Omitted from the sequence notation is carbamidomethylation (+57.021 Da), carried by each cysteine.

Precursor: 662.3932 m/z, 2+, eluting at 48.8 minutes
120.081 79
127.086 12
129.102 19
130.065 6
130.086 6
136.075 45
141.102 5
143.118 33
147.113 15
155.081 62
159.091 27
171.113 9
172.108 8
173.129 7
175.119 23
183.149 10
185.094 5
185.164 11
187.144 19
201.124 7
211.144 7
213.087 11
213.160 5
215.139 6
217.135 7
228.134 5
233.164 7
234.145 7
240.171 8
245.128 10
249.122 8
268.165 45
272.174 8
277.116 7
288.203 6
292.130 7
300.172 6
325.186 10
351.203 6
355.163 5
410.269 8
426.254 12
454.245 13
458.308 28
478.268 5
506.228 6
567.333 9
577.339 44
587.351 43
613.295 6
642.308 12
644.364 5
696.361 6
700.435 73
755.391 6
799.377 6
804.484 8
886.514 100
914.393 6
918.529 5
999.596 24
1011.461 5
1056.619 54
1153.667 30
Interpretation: GLPGLWLEGILR - near certain
Mods: none | Theoretical neutral mass: 1322.7711 Da | Precursor mass error: +0.6 ppm | Share of listed intensity explained: 61% | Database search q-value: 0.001 | Order taken from the database: G1-L2, G9-I10
Fragment annotation:
120.081 79 ?
127.086 12 PG-CO internal
129.102 19 ?
130.065 6 ?
130.086 6 ?
136.075 45 ?
141.102 5 ?
143.118 33 a2
147.113 15 ?
155.081 62 PG internal
159.091 27 W immonium
171.113 9 b2
172.108 8 ?
173.129 7 ?
175.119 23 y1
183.149 10 LP-CO internal
185.094 5 ?
185.164 11 ?
187.144 19 ?
201.124 7 ?
211.144 7 LP internal
213.087 11 ?
213.160 5 ?
215.139 6 ?
217.135 7 ?
228.134 5 ?
233.164 7 ?
234.145 7 ?
240.171 8 a3
245.128 10 ?
249.122 8 ?
268.165 45 b3
272.174 8 LW-CO internal
277.116 7 ?
288.203 6 y2
292.130 7 ?
300.172 6 LW internal
325.186 10 b4
351.203 6 ?
355.163 5 ?
410.269 8 ?
426.254 12 ?
454.245 13 PGLW internal
458.308 28 y4
478.268 5 ?
506.228 6 ?
567.333 9 ?
577.339 44 y10²⁺
587.351 43 y5
613.295 6 ?
642.308 12 ?
644.364 5 ?
696.361 6 ?
700.435 73 y6
755.391 6 ?
799.377 6 ?
804.484 8 ?
886.514 100 y7
914.393 6 ?
918.529 5 ?
999.596 24 y8
1011.461 5 ?
1056.619 54 y9
1153.667 30 y10

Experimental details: Cleaved with trypsin. Recorded with HCD fragmentation (instrument: Q Exactive HF).